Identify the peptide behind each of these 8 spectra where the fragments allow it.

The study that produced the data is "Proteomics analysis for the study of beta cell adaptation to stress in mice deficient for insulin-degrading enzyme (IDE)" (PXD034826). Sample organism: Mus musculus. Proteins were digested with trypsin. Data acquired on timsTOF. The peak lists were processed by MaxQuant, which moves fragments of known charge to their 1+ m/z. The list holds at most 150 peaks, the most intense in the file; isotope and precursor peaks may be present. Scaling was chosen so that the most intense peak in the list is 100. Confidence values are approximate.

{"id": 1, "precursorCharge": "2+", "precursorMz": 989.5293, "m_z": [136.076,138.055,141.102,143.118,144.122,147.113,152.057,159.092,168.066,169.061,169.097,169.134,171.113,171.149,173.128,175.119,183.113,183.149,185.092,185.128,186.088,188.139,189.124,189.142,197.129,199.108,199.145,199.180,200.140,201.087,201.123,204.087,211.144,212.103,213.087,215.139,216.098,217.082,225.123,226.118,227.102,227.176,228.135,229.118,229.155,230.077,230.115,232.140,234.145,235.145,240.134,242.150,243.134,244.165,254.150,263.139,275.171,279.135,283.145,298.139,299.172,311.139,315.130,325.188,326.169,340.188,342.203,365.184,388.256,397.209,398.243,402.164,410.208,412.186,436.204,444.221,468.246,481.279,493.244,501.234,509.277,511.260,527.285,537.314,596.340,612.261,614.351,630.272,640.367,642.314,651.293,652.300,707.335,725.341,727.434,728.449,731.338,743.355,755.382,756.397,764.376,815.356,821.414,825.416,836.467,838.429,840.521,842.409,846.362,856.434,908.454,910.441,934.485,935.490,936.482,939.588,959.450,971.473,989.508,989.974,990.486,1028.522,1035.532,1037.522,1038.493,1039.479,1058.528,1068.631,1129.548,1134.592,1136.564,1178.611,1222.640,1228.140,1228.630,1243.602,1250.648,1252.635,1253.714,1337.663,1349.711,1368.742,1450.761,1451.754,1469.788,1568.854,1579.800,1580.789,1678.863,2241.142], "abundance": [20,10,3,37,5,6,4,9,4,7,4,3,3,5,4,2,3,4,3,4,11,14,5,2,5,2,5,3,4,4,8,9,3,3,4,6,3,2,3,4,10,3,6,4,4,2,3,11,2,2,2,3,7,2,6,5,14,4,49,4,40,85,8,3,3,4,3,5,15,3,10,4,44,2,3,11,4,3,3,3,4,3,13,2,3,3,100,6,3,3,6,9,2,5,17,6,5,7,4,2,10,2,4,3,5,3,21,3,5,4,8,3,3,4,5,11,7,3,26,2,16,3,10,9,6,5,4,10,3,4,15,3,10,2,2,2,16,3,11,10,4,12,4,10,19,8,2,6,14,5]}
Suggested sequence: FYVVTDGQEVLLPEIGAK (very high)
Fragment annotation: 614.351 y(6), 311.139 b(2), 283.145 a(2), 410.208 b(3), 143.118 IG-CO internal, 840.521 y(8), 136.076 Imm-Y, 1469.788 y(14), 727.434 y(7), 388.256 y(4), 275.171 y(3), 1368.742 y(13), 1253.714 y(12), 186.088 GQ internal, 939.588 y(9), 227.102 PE internal, 1068.631 y(10), 201.123 y(2)-NH3, 315.130 GQE internal, 1568.854 y(15), 243.134 EI internal, 215.139 EI-CO internal, 147.113 y(1), 171.149 VV-CO internal, 144.122 IG-CO internal iso1, 263.139 YV internal, 199.145 VV internal, 1039.479 b(9), 340.188 LPE internal, 183.149 LP-CO internal, 200.140 y(2)-H2O, 402.164 TDGQ internal, 229.118 EV internal, 509.277 b(4), 468.246 PEIGA internal, 171.113 IG internal, 397.209 PEIG internal, 342.203 EVL internal, 225.123 EI-H2O internal, 242.150 IGA internal, 199.180 LL-CO internal, 227.176 LL internal, 481.279 a(4), 596.340 y(6)-H2O, 211.144 LP internal, 235.145 YV-CO internal, 199.108 PE-CO internal, 217.082 TD internal, 707.335 b(6)-H2O

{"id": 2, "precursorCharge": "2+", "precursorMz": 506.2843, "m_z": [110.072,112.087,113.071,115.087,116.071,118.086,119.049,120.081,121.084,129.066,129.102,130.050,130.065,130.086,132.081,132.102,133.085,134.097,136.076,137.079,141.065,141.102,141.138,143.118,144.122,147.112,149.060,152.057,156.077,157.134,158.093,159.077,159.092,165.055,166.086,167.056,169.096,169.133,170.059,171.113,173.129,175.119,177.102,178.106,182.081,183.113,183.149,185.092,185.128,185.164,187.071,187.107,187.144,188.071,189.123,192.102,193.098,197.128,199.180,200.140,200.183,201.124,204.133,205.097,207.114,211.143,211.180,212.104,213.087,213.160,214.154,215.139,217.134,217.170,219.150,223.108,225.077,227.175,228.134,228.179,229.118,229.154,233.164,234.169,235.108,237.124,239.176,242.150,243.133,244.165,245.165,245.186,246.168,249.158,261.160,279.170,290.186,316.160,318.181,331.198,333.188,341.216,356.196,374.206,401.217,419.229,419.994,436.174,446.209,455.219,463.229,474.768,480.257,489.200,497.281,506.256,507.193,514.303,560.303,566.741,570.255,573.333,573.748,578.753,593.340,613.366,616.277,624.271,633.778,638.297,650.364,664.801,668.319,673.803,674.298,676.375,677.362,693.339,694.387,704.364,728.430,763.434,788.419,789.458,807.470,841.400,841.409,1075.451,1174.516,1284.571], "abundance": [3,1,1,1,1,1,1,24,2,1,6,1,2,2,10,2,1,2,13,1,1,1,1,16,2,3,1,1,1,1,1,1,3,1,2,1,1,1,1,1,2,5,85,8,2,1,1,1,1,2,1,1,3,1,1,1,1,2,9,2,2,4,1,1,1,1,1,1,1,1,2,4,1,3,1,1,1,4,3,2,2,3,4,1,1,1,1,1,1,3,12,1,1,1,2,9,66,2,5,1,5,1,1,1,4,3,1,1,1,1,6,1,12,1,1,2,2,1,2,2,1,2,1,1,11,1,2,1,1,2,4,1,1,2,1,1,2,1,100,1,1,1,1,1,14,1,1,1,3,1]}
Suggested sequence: [Carbamidomethyl]-FITIFGTR (high)
Fragment annotation: 694.387 y(6), 177.102 a(1), 290.186 a(2), 120.081 Imm-F, 807.470 y(7), 480.257 y(4), 593.340 y(5), 178.106 a(1) iso1, 463.229 y(4)-NH3, 175.119 y(1), 318.181 b(2), 333.188 y(3), 215.139 IT internal, 233.164 IF-CO internal, 401.217 b(3)-H2O, 187.144 IT-CO internal, 419.229 b(3), 121.084 Imm-F iso1, 261.160 IF internal, 316.160 y(3)-NH3, 197.128 IT-H2O internal, 677.362 y(6)-NH3, 158.093 y(1)-NH3, 205.097 b(1), 789.458 y(7)-H2O, 676.375 y(6)-H2O, 159.077 GT internal, 112.087 Imm-R-NH3, 497.281 prec-H2O 2+, 141.065 GT-H2O internal, 514.303 b(4)-H2O, 234.169 IF-CO internal iso1

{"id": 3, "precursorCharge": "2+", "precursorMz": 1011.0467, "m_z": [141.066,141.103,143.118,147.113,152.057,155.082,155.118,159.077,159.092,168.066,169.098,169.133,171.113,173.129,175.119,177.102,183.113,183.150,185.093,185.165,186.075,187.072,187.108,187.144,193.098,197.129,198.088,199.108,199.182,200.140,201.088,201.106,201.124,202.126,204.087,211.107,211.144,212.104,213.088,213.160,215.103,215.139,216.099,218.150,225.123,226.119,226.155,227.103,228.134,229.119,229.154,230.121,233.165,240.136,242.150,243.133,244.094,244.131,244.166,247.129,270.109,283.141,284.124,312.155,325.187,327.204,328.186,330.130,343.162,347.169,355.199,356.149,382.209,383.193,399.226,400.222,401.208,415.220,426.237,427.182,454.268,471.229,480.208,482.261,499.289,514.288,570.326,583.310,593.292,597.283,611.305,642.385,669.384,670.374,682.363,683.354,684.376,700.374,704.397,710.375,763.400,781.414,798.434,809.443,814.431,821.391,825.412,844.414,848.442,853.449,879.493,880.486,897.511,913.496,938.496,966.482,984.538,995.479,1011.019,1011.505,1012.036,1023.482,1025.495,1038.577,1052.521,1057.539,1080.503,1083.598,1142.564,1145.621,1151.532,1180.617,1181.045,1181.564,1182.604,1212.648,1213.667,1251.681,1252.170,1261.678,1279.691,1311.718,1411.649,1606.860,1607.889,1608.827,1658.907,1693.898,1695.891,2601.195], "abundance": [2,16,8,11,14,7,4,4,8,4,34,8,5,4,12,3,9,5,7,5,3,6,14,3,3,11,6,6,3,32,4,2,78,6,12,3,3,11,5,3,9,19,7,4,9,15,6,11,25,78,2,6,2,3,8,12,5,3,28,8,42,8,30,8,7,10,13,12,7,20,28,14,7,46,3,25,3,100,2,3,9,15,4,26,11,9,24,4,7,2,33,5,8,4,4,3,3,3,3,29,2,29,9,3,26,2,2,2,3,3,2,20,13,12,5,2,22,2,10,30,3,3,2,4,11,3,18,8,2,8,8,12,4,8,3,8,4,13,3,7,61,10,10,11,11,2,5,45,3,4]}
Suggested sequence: DIVPGDIVEVAVGDKVPADL (low); or DIVPGDIVEVAVGDKVPADI (very low)
Fragment annotation (top candidate): 415.220 y(4), 201.124 a(2), 229.119 b(2), 383.193 PGDI internal, 1693.898 y(17), 270.109 PGD internal, 611.305 PGDIVE internal, 284.124 PAD internal, 710.375 b(7), 482.261 b(5), 814.431 y(8), 228.134 AVG internal, 400.222 VGDK internal, 984.538 y(10), 328.186 b(3), 913.496 y(9), 1606.860 b(16), 327.204 VAVG internal, 1311.718 y(13), 454.268 a(5), 514.288 y(5), 1212.648 y(12), 1083.598 y(11), 247.129 y(2), 343.162 AVGD internal, 202.126 a(2) iso1, 230.121 b(2) iso1, 642.385 y(6), 211.107 b(2)-H2O, 809.443 b(8), 704.397 y(14)-NH3 2+, 399.226 VEVA internal, 597.283 b(6)

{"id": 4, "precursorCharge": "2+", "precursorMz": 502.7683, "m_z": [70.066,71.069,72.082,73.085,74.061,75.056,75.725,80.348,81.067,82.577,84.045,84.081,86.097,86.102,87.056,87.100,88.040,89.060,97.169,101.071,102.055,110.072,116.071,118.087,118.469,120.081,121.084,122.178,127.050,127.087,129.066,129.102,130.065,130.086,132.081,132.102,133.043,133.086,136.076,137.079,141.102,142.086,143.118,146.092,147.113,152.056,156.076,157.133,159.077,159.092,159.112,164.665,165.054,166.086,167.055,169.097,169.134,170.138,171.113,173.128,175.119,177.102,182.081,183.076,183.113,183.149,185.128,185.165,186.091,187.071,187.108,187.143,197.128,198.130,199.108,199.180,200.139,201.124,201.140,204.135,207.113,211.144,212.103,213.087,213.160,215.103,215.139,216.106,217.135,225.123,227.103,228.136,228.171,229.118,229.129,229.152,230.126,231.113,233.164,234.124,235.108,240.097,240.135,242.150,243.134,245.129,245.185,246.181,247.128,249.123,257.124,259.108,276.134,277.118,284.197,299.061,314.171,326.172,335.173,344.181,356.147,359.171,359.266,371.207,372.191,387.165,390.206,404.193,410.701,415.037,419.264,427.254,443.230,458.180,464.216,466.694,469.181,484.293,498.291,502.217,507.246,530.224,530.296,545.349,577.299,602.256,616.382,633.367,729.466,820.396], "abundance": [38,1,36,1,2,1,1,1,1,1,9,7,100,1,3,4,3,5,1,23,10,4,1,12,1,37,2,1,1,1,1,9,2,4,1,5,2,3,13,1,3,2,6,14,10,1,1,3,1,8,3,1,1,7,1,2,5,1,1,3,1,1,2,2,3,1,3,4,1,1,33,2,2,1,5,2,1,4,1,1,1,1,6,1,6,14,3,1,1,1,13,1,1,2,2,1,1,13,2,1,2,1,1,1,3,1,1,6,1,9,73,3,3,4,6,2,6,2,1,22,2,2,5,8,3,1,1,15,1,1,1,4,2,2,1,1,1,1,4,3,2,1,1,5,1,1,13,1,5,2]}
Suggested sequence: DVVLAYPEV (high)
Fragment annotation: 86.097 Imm-L/I, 70.066 Imm-P, 72.082 Imm-V, 187.108 a(2), 344.181 y(3), 215.103 b(2), 136.076 Imm-Y, 118.087 y(1), 102.055 Imm-E, 84.045 Imm-E-H2O, 314.171 b(3), 284.197 VLA internal, 87.100 Imm-L/I iso1, 427.254 b(4), 498.291 b(5), 88.040 a(1), 507.246 y(4), 326.172 y(3)-H2O, 229.118 y(2)-H2O, 73.085 Imm-V iso1, 247.128 y(2), 216.106 b(2) iso1, 137.079 Imm-Y iso1, 71.069 Imm-P iso1

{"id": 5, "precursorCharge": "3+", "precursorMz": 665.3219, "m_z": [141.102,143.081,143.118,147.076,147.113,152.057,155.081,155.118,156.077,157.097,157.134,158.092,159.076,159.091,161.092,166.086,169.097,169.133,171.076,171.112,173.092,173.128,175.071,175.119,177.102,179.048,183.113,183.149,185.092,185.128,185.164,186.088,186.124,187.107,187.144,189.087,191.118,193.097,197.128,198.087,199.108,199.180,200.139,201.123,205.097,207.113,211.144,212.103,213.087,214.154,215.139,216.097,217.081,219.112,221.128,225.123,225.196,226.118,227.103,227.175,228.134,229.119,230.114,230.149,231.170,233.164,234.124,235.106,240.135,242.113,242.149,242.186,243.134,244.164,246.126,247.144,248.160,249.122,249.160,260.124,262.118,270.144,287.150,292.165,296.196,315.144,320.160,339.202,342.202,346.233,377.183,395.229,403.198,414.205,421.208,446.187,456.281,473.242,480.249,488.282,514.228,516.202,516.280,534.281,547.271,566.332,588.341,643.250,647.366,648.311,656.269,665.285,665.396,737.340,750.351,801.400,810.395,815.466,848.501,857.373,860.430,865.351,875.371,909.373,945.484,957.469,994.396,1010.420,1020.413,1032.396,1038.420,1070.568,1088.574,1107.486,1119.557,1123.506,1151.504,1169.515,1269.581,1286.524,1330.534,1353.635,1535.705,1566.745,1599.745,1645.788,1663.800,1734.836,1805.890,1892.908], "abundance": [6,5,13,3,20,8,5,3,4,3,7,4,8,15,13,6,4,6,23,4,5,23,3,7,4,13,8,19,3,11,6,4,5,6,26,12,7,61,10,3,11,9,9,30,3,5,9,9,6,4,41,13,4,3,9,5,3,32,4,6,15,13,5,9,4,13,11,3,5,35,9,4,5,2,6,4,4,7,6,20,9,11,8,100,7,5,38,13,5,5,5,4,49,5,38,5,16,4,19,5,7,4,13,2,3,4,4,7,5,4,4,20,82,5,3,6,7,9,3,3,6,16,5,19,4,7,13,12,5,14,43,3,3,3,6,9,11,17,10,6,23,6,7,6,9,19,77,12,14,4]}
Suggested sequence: TSAAPGGVPLQPQDLEFTK, carrying a calcium ion in place of two protons (+37.947 Da) at an undetermined site (very low)
Fragment annotation: 1663.800 y(15), 242.113 b(3)-H2O, 171.076 b(2)-H2O, 260.124 b(3), 147.113 y(1), 1645.788 y(15)-H2O, 161.092 a(2), 189.087 b(2), 1734.836 y(16), 1599.745 b(16), 230.149 y(2)-H2O, 1353.635 y(11), 1566.745 y(14), 395.229 y(3), 248.160 y(2), 1892.908 y(18)

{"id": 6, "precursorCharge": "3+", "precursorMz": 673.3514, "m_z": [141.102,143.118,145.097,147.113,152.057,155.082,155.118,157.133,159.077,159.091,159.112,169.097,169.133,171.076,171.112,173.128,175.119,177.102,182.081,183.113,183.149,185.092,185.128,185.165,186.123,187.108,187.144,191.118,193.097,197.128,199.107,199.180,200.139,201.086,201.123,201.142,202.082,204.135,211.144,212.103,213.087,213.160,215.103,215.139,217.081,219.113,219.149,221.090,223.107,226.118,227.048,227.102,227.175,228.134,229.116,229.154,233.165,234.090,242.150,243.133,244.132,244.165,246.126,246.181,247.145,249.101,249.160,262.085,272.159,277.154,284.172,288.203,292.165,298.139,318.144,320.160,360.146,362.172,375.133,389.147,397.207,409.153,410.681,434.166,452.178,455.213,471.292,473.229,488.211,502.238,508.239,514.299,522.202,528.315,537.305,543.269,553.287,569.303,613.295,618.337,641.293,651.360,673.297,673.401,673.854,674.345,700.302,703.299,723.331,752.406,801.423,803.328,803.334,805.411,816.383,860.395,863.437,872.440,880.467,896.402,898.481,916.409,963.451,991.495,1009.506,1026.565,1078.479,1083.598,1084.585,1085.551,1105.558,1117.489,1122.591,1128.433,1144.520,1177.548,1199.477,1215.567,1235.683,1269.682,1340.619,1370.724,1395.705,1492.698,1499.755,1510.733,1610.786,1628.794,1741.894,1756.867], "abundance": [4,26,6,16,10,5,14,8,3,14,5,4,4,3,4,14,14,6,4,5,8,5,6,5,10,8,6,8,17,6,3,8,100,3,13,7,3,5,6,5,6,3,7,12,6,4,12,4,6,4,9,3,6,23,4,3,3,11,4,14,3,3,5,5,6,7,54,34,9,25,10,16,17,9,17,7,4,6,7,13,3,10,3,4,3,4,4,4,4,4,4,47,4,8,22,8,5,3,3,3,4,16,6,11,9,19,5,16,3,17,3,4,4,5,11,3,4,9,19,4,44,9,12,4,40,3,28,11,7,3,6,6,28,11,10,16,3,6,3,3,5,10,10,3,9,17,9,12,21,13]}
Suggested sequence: YLLEETWGKPSWGPNIK (very high)
Fragment annotation: 249.160 a(2), 898.481 y(8), 277.154 b(2), 1741.894 y(15), 880.467 y(8)-H2O, 147.113 y(1), 159.091 Imm-W, 1628.794 y(14), 1083.598 y(10), 1370.724 y(12), 1499.755 y(13), 1610.786 y(14)-H2O, 528.315 y(5), 471.292 y(4), 1026.565 y(9), 1269.682 y(11), 801.423 y(7)

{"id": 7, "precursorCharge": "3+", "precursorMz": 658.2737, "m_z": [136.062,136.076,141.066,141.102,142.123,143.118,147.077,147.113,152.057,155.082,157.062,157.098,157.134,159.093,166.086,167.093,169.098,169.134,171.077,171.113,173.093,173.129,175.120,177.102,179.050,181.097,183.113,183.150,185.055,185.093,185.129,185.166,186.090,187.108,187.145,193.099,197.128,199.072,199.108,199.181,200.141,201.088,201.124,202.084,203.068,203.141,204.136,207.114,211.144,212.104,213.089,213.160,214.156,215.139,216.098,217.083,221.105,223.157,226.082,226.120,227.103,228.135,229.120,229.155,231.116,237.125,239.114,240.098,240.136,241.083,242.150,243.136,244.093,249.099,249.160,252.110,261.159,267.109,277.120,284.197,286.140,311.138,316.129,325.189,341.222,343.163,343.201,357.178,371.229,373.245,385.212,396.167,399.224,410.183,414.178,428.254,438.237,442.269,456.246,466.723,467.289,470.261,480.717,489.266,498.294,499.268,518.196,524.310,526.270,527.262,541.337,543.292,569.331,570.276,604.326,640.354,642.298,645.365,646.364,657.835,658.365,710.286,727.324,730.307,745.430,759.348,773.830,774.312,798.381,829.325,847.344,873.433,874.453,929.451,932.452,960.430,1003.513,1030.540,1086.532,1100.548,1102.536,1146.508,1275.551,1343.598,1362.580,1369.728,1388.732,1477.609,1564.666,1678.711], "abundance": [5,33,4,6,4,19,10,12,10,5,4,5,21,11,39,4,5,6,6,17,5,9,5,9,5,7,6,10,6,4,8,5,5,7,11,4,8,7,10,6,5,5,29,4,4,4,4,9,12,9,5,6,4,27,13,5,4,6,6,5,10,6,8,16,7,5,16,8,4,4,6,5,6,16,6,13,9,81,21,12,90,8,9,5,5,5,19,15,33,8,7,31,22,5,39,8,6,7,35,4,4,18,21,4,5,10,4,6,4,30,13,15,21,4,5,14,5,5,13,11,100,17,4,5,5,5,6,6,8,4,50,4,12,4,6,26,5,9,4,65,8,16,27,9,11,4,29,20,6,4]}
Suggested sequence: HNNDTQHIWESDSNEF (very high)
Fragment annotation: 847.344 b(7), 166.086 y(1), 1275.551 b(10), 960.430 b(8), 480.717 b(8) 2+, 277.120 y(2)-H2O, 1477.609 b(12), 710.286 b(6), 1146.508 b(9), 252.110 b(2), 1362.580 b(11), 159.093 Imm-W, 774.312 b(13)-NH3 2+, 730.307 b(12)-H2O 2+

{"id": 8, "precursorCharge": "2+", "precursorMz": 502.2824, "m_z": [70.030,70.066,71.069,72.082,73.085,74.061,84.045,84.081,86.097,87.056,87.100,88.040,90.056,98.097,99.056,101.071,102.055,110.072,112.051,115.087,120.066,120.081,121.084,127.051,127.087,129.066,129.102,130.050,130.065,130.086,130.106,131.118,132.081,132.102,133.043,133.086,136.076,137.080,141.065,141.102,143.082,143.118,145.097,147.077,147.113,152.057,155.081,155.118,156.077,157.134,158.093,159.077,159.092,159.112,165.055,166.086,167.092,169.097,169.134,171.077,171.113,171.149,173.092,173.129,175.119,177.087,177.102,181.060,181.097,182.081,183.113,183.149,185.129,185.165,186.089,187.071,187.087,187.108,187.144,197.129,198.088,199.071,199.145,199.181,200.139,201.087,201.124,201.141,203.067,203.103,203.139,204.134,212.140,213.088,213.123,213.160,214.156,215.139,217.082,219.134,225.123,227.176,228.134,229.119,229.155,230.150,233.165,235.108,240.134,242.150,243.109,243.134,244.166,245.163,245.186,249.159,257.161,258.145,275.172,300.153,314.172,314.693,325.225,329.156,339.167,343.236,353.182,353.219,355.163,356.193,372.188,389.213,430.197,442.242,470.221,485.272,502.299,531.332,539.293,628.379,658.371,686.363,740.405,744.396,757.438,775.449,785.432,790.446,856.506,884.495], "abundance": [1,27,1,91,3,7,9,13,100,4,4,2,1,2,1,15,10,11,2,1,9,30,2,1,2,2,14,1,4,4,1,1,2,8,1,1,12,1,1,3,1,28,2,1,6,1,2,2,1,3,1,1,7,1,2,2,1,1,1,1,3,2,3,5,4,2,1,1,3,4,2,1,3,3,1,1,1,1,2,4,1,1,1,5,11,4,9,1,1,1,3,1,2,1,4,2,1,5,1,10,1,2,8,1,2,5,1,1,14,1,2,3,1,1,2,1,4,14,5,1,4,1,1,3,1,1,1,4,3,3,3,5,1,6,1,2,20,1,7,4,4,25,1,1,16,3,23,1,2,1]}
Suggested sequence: RGDLPFVVT (very high)
Fragment annotation: 86.097 Imm-L/I, 72.082 Imm-V, 120.081 Imm-F, 70.066 Imm-P, 686.363 b(6), 785.432 b(7), 757.438 a(7), 219.134 y(2), 102.055 y(1)-H2O, 120.066 y(1), 201.124 y(2)-H2O, 74.061 Imm-T, 539.293 b(5), 442.242 b(4), 658.371 a(6), 87.100 Imm-L/I iso1, 329.156 b(3), 73.085 Imm-V iso1, 88.040 Imm-D, 856.506 a(8), 171.149 VV-CO internal, 121.084 Imm-F iso1, 229.119 DL internal, 199.145 VV internal, 71.069 Imm-P iso1, 790.446 y(7), 884.495 b(8)